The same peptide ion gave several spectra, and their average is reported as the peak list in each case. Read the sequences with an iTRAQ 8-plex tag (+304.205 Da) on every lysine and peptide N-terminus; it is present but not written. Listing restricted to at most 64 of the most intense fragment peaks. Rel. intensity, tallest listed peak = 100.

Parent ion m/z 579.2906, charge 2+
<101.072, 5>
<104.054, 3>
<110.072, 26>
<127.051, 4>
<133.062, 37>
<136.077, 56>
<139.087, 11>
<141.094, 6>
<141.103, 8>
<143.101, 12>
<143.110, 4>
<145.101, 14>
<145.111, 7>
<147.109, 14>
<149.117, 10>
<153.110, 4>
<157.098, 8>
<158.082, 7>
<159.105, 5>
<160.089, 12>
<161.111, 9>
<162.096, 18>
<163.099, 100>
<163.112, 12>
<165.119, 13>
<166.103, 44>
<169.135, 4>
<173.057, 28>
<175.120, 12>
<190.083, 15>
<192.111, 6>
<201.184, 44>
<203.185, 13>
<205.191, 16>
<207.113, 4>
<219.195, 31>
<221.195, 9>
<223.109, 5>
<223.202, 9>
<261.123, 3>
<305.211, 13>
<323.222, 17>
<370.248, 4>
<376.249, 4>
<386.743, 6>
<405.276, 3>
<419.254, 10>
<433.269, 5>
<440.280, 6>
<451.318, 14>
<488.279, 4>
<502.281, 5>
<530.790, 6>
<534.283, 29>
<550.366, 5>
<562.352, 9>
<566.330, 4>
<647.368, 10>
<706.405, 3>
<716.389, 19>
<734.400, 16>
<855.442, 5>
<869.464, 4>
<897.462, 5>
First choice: NDLSYAGN (confidence 99%)
Monoisotopic mass: 1156.5667 Da
Share of listed intensity explained: 29%
Bond coverage: 7 of 7
Source protein: Citrate synthase (gltA, P0ABH7)
Taxon: Escherichia coli
Residues whose order the peaks leave open: none
Ions assigned: 133.06: y1 | 136.08: imm Y | 173.06: y2-NH3 | 190.08: y2 | 261.12: y3 | 305.21: cleaved tag | 419.25: b1 | 534.28: b2 | 647.37: b3 | 706.41: a4 | 716.39: b4-H2O | 734.40: b4 | 869.46: a5 | 897.46: b5

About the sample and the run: Organism of origin: Escherichia coli. The spectra were recorded with HCD fragmentation.